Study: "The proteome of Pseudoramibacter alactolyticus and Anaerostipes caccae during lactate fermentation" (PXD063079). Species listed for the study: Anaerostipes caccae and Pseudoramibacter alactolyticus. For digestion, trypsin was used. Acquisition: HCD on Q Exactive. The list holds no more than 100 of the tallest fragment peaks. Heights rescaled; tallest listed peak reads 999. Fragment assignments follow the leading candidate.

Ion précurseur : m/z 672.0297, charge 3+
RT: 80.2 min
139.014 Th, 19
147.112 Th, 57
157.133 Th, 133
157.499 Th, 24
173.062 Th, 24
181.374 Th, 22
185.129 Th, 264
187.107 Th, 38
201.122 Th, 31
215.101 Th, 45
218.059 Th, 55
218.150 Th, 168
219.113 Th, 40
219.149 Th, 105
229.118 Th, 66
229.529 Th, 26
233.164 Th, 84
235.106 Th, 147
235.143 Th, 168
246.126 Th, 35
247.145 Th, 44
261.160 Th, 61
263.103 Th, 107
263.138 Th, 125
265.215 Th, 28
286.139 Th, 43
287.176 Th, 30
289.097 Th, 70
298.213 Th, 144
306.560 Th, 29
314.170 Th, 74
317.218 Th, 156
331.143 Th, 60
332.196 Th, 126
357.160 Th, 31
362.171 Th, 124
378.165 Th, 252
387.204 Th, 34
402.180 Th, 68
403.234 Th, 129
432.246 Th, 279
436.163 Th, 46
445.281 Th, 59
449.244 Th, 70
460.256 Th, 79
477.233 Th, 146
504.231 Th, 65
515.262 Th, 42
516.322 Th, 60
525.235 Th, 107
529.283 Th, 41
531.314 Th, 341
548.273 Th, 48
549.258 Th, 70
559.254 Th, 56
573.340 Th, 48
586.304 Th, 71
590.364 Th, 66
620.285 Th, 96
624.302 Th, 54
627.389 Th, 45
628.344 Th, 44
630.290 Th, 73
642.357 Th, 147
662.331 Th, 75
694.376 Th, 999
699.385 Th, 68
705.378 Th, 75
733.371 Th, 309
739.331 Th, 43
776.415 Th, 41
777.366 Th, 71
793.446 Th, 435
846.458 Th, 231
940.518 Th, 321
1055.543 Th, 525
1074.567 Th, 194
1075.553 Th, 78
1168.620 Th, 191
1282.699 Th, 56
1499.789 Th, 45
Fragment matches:
y1 +K: 147.11
y2 +A: 218.15
y3 +V: 317.22
y4 +D: 432.25
y5 +V: 531.31
y6 +Y: 694.38
y7 +V: 793.45
y8 +F: 940.52
y9 +D: 1055.54
y10 +L: 1168.62
b2 +IA: 185.13
b3 +L: 298.21
b4 +F: 445.28
b5 +A: 516.32
b6 +G: 573.34
b7 +C(+57.02): 733.37
b8 +L: 846.46
b10 +LD: 1074.57
y2-NH3: 201.12
y7-NH3: 776.42
a2: 157.13
a7: 705.38
VD-CO internal: 187.11
VD internal: 215.10
GC(+57.02) internal: 218.06
FA internal: 219.11
FV-CO internal: 219.15
LD internal: 229.12
LF-CO internal: 233.16
DF-CO internal: 235.11
VY-CO internal: 235.14
FV internal: 247.15
LF internal: 261.16
DF internal: 263.10
VY internal: 263.14
DVA internal: 286.14
AGC(+57.02) internal: 289.10
VDV internal: 314.17
GC(+57.02)L internal: 331.14
ALF internal: 332.20
DFV internal: 362.17
YVD internal: 378.17
C(+57.02)LL internal: 387.20
AGC(+57.02)L internal: 402.18
ALFA internal: 403.23
FAGC(+57.02) internal: 436.16
VYVD internal: 477.23
DFVY internal: 525.24
Top hit: IALFAGC(+57.02)LLDFVYVDVAK (confidence 99%)
Chemical formula: C96H148N20O25S; Intensity explained: 81%; Cleavages seen: 16 of 17; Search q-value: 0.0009; Protein's organism: Pseudoramibacter alactolyticus; Order taken from the database: I1-A2